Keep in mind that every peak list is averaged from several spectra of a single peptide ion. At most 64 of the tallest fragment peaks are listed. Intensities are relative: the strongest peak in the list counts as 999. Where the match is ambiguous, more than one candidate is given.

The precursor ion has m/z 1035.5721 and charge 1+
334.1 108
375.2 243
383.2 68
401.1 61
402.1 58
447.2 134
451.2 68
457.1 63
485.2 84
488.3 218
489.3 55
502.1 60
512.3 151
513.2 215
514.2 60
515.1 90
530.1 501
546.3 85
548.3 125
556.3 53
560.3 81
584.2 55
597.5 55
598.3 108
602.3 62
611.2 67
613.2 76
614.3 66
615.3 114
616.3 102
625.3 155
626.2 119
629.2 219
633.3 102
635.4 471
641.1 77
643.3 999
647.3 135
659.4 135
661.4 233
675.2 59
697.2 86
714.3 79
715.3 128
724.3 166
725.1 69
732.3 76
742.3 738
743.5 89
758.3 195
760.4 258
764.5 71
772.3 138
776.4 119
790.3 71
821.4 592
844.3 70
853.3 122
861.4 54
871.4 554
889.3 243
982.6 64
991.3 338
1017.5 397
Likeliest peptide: TLGEFIVEK - 0.99
Mods: none
Formula: C48H78N10O15
Theoretical neutral mass: 1034.5648 Da
Cleavages seen: 5 of 8
Protein match: Fructose-1,6-bisphosphatase class 1 (fbp, P0A993)
Protein positions: 3-11
Peak annotations:
y3+ +VEK	375.2
y4+ +I	488.3
y5+ +F	635.4
y7+ +GE	821.4
b5+	548.3
b6+ +I	661.4
b7+ +V	760.4
b4-H2O+	383.2
b5-H2O+	530.1
b6-H2O+	643.3
b7-H2O+	742.3
b8-H2O+	871.4
a6+	633.3
precursor-H2O+	1017.5
y4+ isotope	489.3

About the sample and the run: organism=Escherichia coli. MS/MS fragmentation: CID. The fragment scans are low resolution (about ±0.5 m/z).